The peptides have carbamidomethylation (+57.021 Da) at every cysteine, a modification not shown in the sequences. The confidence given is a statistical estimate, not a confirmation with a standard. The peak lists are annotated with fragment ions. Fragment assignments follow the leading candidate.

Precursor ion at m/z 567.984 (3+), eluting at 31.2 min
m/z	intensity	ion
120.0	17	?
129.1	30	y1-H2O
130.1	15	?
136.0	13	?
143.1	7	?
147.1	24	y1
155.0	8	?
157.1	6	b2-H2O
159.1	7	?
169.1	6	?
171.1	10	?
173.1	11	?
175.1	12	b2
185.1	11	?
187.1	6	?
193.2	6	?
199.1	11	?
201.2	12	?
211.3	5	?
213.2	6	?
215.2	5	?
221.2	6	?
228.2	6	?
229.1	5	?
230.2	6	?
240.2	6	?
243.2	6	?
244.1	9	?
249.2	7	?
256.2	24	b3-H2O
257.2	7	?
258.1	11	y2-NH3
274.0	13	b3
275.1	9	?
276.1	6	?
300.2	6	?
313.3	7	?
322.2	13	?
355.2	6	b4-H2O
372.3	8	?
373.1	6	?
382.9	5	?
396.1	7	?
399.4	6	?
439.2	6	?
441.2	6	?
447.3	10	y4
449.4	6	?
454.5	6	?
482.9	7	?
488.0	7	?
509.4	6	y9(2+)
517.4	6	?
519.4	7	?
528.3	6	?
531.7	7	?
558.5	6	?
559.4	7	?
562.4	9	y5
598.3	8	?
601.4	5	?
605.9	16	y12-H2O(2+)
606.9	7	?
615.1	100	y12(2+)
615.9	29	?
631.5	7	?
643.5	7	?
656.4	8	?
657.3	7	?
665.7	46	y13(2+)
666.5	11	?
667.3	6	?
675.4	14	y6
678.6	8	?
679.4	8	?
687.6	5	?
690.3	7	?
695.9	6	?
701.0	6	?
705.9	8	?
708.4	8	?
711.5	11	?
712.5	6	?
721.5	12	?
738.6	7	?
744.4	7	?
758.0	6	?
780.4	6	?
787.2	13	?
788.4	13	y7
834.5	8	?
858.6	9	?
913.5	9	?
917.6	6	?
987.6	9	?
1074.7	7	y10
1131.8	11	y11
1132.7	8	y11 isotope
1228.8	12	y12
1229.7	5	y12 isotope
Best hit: SSVVTPGGTQIIDATKK (firm, 99%)
PTMs: none
Share of listed intensity explained: 38%
Bond coverage: 12 of 16
From protein: dihydropyrimidinase (A0A913XQN8)

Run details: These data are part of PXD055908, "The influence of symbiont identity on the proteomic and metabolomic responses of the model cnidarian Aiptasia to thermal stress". Biological source: Exaiptasia diaphana. Experimental condition: material: host tissue fraction (symbionts removed). Peptides were produced with trypsin as the protease. Setup: Orbitrap Fusion Lumos, HCD. Low-resolution MS/MS; allow 0.5 m/z on fragment masses.